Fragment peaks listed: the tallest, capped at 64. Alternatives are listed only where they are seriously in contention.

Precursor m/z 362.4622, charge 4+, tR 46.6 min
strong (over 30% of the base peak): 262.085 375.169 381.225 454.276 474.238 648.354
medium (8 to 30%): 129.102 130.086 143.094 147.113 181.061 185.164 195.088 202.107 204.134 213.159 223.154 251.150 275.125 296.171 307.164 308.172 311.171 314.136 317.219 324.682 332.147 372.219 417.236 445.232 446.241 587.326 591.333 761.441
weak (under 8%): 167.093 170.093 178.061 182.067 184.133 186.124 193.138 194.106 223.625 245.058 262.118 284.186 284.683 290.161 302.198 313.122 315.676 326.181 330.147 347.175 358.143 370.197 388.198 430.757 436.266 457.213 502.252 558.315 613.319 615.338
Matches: {"NM[Oxidation]IVIVLGHHLGK": "99%"}
PTMs: oxidation on M2
Error: +1.4 ppm
Bond coverage: 11 of 12
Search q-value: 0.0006
Specificity: one end was not made by the enzyme
Order not fixed by the main ion series: N1-M2
What each peak is: 129.102: y1-18 | 130.086: y1-17 | 147.113: y1 | 167.093: int(GH-28) | 185.164: int(IV-28) | 186.124: y2-18 | 195.088: int(GH) | 204.134: y2 | 213.159: int(IV) | 223.154: int(HL-28) | 245.058: b2-17 | 251.150: int(HL) | 262.085: b2 | 275.125: int(HH) | 296.171: y5^2 | 308.172: int(LGH) | 311.171: b3-64 | 317.219: y3 | 324.682: y6^2 | 332.147: int(GHH) | 347.175: a3 | 358.143: b3-17 | 375.169: b3 | 381.225: y7^2 | 430.757: y8^2 | 436.266: y4-18 | 445.232: int(LGHH) | 446.241: a4 | 454.276: y4 | 457.213: b4-17 | 474.238: b4 | 587.326: b5 | 591.333: y5 | 648.354: y6 | 761.441: y7

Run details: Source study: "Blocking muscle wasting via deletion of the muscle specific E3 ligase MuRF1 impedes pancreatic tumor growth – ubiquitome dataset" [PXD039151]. The specimen is from Mus musculus. Proteolysis: trypsin. The fragmentation method was HCD, and the measurements were made on Orbitrap Fusion Lumos.